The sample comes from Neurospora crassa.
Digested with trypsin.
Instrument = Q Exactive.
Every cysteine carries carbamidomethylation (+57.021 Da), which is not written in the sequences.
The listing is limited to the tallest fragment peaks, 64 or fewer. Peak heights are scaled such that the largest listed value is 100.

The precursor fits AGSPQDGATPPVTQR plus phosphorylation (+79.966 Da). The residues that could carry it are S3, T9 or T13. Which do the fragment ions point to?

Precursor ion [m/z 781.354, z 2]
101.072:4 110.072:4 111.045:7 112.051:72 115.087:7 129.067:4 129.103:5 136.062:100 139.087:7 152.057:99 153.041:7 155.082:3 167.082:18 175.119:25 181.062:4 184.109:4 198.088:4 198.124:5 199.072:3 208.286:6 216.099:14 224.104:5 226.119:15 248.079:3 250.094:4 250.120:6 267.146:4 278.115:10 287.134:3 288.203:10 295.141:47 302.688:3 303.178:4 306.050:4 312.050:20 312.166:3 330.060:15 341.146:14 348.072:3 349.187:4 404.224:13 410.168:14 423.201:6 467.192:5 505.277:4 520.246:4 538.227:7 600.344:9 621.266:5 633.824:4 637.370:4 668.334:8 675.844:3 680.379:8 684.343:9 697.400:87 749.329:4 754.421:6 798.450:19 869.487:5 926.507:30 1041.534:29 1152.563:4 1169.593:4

The site turns out to be S3: AGS(+79.97)PQDGATPPVTQR. y7 at 798.450, y9 at 926.507 and y10 at 1041.534 can be explained by S3 but not by T9. Supporting ion data: y6 at 697.400, y9 at 926.507 and y10 at 1041.534. Fit: S3, not T13.

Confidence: 99%
Annotated peaks:
697.40 y6
295.14 b4-H3PO4
926.51 y9
1041.53 y10
175.12 y1
798.45 y7
341.15 internal-PQD
404.22 y3
600.34 y5
680.38 y6-NH3
668.33 y13-H3PO4²⁺
538.23 b6-H3PO4
423.20 b5-H3PO4
869.49 y8
1152.56 y11-NH3
633.82 y12²⁺
198.09 b3-H3PO4
1169.59 y11
129.07 b2
101.07 a2
303.18 y2